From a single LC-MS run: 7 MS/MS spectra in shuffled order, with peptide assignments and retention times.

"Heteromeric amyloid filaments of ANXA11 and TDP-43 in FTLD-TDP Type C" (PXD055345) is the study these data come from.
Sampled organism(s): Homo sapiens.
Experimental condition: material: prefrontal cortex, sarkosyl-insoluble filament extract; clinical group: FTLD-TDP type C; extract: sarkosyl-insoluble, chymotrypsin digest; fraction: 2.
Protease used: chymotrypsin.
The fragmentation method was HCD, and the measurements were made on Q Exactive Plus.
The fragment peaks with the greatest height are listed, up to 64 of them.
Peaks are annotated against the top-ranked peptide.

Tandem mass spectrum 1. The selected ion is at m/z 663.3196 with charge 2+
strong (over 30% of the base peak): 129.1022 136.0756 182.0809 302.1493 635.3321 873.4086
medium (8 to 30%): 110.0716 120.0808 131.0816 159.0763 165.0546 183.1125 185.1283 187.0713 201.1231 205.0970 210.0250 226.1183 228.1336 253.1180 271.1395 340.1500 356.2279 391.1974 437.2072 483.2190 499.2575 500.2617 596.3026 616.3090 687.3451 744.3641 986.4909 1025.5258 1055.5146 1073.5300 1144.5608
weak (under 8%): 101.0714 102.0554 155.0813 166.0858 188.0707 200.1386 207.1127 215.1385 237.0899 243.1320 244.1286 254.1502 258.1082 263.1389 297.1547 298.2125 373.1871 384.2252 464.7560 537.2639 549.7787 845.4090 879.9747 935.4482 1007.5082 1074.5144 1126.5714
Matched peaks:
- y1, 182.0809
- y2, 253.1180
- y3, 340.1500
- y10, 935.4482
- b2, 244.1286
- b3, 391.1974
- b6, 616.3090
- b7, 687.3451
- b8, 744.3641
- b9, 873.4086
- b9(2+), 437.2072
- b10, 986.4909
- b11, 1073.5300
- b11(2+), 537.2639
- b12, 1144.5608
- b2-H2O, 226.1183
- b3-H2O, 373.1871
- b11-H2O, 1055.5146
- a9, 845.4090
- internal-SA-CO, 131.0816
- internal-PG, 155.0813
- internal-SA, 159.0763
- internal-IS-H2O, 183.1125
- internal-GE, 187.0713
- internal-IS, 201.1231
- internal-EI-CO, 215.1385
- internal-EI, 243.1320
- internal-AGE, 258.1082
- internal-PGAA, 297.1547
- internal-FPG, 302.1493
- internal-PGAAGE, 483.2190
- E immonium, 102.0554
- F immonium, 120.0808
- Y immonium, 136.0756
Assignment: KDFPGAAGEISAY
Certainty: secure, 99%
Other possibilities: none in contention
tR = 66.4 min

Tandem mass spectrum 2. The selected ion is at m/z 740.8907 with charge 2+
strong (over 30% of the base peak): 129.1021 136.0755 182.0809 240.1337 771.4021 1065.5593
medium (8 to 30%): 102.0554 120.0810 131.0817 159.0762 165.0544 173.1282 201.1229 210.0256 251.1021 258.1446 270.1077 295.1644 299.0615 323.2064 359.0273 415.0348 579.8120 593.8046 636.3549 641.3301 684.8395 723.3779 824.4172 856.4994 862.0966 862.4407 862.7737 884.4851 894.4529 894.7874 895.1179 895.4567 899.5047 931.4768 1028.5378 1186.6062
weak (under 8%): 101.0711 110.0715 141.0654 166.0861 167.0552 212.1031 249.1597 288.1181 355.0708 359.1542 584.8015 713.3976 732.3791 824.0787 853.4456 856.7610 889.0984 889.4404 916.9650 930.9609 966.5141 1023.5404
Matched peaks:
- y1, 182.0809
- y2, 295.1644
- y9, 1065.5593
- b2, 159.0762
- b3, 288.1181
- b8, 853.4456
- b9, 966.5141
- b10, 1023.5404
- b11, 1186.6062
- b11(2+), 593.8046
- b2-H2O, 141.0654
- b3-H2O, 270.1077
- b11-H2O(2+), 584.8015
- a2, 131.0817
- p-NH3(2+), 732.3791
- internal-KPP, 323.2064
- E immonium, 102.0554
- Y immonium, 136.0755
Assignment: ASEKPPKDLGYIY
Certainty: secure, 99%
Other possibilities: none in contention
tR = 57.6 min

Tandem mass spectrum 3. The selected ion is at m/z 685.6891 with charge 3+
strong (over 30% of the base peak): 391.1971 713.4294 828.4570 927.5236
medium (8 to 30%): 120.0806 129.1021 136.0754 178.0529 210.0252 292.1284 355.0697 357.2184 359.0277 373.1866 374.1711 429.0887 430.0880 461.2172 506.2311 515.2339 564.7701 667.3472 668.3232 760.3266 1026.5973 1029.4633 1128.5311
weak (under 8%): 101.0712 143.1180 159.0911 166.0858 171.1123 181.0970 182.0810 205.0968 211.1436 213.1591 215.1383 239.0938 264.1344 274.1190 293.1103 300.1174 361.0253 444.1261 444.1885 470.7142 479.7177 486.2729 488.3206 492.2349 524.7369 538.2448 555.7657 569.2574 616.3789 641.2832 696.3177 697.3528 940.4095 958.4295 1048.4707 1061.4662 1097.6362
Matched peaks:
- y4, 488.3206
- y5, 616.3789
- y6, 713.4294
- y6(2+), 357.2184
- y7, 828.4570
- y8, 927.5236
- y9, 1026.5973
- y10, 1097.6362
- b4, 461.2172
- b7, 760.3266
- b9, 958.4295
- b9(2+), 479.7177
- b10, 1029.4633
- b10(2+), 515.2339
- b11, 1128.5311
- b11(2+), 564.7701
- y2-H2O, 213.1591
- b4-NH3, 444.1885
- b9-H2O, 940.4095
- b9-H2O(2+), 470.7142
- b10-H2O(2+), 506.2311
- b11-H2O(2+), 555.7657
- internal-AV-CO, 143.1180
- internal-AV, 171.1123
- internal-PSD, 300.1174
- internal-PSDPTA, 569.2574
- Q immonium, 101.0712
Assignment: KM(ox)GQPSDPTAVVDPQTRVL
Certainty: secure, 99%
Other possibilities: none in contention
tR = 64.4 min

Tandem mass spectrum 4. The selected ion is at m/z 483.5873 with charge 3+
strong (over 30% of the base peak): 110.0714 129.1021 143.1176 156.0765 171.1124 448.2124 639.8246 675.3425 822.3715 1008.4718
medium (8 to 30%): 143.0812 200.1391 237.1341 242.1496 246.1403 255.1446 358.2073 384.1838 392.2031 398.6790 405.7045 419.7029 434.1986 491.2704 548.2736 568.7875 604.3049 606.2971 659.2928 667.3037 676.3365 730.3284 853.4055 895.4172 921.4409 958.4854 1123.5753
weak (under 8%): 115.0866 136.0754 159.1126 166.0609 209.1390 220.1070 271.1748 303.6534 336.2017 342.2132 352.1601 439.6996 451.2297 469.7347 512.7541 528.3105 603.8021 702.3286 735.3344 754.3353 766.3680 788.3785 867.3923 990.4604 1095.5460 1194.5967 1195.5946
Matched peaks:
- y1, 156.0765
- y2, 255.1446
- y3, 392.2031
- y4, 491.2704
- y4(2+), 246.1403
- y5, 606.2971
- y5(2+), 303.6534
- y6, 735.3344
- y7, 822.3715
- y8, 921.4409
- y9, 1008.4718
- y10(2+), 568.7875
- y11(2+), 604.3049
- y12(2+), 639.8246
- y13(2+), 675.3425
- b2, 171.1124
- b3, 242.1496
- b6, 528.3105
- b10, 958.4854
- y2-H2O, 237.1341
- y9-H2O, 990.4604
- a2, 143.1176
- internal-AA-CO, 115.0866
- internal-AA, 143.0812
- internal-AK, 200.1391
- internal-AAK, 271.1748
- internal-VHV, 336.2017
- internal-AAAK, 342.2132
- internal-DVH, 352.1601
- internal-AAKS, 358.2073
- internal-DVHV, 451.2297
- H immonium, 110.0714
Assignment: VAAAKSVSEDVHVH
Certainty: secure, 99%
Other possibilities: none in contention
tR = 24.7 min

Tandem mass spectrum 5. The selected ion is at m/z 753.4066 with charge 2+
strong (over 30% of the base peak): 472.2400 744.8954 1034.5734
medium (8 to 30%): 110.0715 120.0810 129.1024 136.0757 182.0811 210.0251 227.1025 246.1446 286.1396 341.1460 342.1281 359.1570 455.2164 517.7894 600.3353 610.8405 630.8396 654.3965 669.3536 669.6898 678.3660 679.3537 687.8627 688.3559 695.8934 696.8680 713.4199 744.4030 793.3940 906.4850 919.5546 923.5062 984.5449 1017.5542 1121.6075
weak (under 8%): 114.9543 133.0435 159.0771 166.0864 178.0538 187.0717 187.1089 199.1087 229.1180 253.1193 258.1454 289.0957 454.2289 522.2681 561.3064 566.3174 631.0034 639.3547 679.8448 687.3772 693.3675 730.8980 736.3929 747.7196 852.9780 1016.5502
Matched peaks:
- y2, 246.1446
- y4, 472.2400
- y5, 600.3353
- y6, 713.4199
- y8, 984.5449
- y9, 1121.6075
- y9(2+), 561.3064
- y10(2+), 610.8405
- y12(2+), 695.8934
- b3, 286.1396
- b5, 522.2681
- b6, 678.3660
- b7, 793.3940
- b8, 906.4850
- b9, 1034.5734
- b9(2+), 517.7894
- b10(2+), 566.3174
- b11(2+), 630.8396
- b12(2+), 687.8627
- y2-NH3, 229.1180
- y4-H2O, 454.2289
- y4-NH3, 455.2164
- y12-NH3(2+), 687.3772
- b9-NH3, 1017.5542
- a3, 258.1454
- p-H2O(2+), 744.4030
- p-NH3(2+), 744.8954
- internal-PE-CO, 199.1087
- internal-PE, 227.1025
- internal-PEN, 341.1460
- H immonium, 110.0715
Assignment: N(deam)GIVHRDLKPENL
Certainty: secure, 99%
Other possibilities: none in contention
tR = 50.6 min

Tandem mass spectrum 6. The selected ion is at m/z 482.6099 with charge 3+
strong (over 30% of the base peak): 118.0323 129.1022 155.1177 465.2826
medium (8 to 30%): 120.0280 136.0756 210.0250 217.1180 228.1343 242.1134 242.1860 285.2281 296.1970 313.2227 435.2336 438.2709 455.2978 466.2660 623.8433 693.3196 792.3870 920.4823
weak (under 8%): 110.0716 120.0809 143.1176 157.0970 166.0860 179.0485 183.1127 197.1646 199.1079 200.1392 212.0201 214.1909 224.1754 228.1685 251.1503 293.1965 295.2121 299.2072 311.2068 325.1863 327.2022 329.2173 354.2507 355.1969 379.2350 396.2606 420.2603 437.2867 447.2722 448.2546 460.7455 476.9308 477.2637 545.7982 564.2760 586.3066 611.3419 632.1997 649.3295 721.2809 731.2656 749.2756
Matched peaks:
- y3, 435.2336
- y4, 564.2760
- y5, 693.3196
- y6, 792.3870
- y7, 920.4823
- y7(2+), 460.7455
- y9(2+), 545.7982
- y11(2+), 623.8433
- b2, 200.1392
- b2-NH3, 183.1127
- b3-H2O(2+), 120.0809
- p-NH3(3+), 476.9308
- Y immonium, 136.0756
- p-NH3(3+) iso1, 477.2637
Assignment: AKGVAVKVEEPRY
Certainty: probable, 95%
Other possibilities: none in contention
tR = 37.1 min

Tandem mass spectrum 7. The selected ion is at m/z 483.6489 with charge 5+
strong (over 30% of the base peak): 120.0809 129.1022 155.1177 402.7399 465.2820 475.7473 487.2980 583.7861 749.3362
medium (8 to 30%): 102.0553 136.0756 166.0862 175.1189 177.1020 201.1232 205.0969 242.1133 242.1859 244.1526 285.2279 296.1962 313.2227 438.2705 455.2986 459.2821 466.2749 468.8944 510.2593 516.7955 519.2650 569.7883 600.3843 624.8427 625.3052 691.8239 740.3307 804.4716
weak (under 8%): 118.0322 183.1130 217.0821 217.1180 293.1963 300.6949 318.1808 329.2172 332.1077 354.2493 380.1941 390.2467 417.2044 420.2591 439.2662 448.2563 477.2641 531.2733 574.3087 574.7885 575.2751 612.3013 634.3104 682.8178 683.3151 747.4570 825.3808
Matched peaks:
- y1, 175.1189
- y3, 390.2467
- y4, 487.2980
- y4(2+), 244.1526
- y5, 600.3843
- y5(2+), 300.6949
- y6, 747.4570
- y7, 804.4716
- y7(2+), 402.7399
- y8(2+), 459.2821
- y9(2+), 516.7955
- y10(2+), 574.3087
- b8(2+), 475.7473
- b9(2+), 519.2650
- b10(2+), 583.7861
- b11(2+), 634.3104
- b12(2+), 691.8239
- b13(2+), 749.3362
- b9-H2O(2+), 510.2593
- b10-NH3(2+), 575.2751
- b11-H2O(2+), 625.3052
- b12-H2O(2+), 682.8178
- b12-NH3(2+), 683.3151
- b13-H2O(2+), 740.3307
- b15-H2O(2+), 825.3808
- internal-GF-CO, 177.1020
- internal-GF, 205.0969
- internal-SE, 217.0821
- internal-IGF, 318.1808
- internal-DSE, 332.1077
- E immonium, 102.0553
- F immonium, 120.0809
Assignment: QARRVHSDSETDDIGFIPSKR
Certainty: secure, 99%
Other possibilities: none in contention
tR = 37.2 min